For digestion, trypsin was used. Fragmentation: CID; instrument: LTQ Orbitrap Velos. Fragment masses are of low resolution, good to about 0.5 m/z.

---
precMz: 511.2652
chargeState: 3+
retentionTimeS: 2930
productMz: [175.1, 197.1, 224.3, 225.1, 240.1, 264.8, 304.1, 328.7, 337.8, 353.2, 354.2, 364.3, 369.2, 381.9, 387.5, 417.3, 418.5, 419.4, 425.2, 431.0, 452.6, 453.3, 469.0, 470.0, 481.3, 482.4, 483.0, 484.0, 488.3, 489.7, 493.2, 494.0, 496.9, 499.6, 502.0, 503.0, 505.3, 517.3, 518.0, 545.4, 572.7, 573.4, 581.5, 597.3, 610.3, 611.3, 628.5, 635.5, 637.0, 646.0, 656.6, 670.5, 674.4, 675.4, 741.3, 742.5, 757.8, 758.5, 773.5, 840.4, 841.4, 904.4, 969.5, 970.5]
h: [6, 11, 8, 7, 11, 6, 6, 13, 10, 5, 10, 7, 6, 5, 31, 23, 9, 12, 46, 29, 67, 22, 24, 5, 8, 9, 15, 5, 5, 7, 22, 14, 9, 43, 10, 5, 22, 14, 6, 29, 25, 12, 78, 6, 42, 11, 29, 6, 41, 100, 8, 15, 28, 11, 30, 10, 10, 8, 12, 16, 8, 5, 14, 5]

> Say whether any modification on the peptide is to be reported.
None to report.

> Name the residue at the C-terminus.
Arginine, written R.

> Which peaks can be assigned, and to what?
{"y1 +R": 175.1, "y2 +E": 304.1, "y3 +L": 417.3, "y4 +K": 545.4, "y5 +E": 674.4, "y5++": 337.8, "y6 +V": 773.5, "y6++": 387.5, "y7++ +M": 452.6, "y8++ +E": 517.3, "y9++ +Q": 581.5, "y10++ +E": 646.0, "y10+++": 431.0, "y11+++ +I": 469.0, "b5": 628.5, "y10-H2O++": 637.0, "b2-H2O": 224.3, "b3-H2O": 353.2, "b3-NH3": 354.2, "b4-H2O": 481.3, "b4-NH3": 482.4, "b5-H2O": 610.3, "b8-H2O": 969.5, "b11-H2O++": 670.5, "p-H2O+++": 505.3, "y3 isotope": 418.5, "b5-H2O isotope": 611.3, "y5 isotope": 675.4, "b8-H2O isotope": 970.5}

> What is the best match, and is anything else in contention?
QIEQEMVEKLER 99%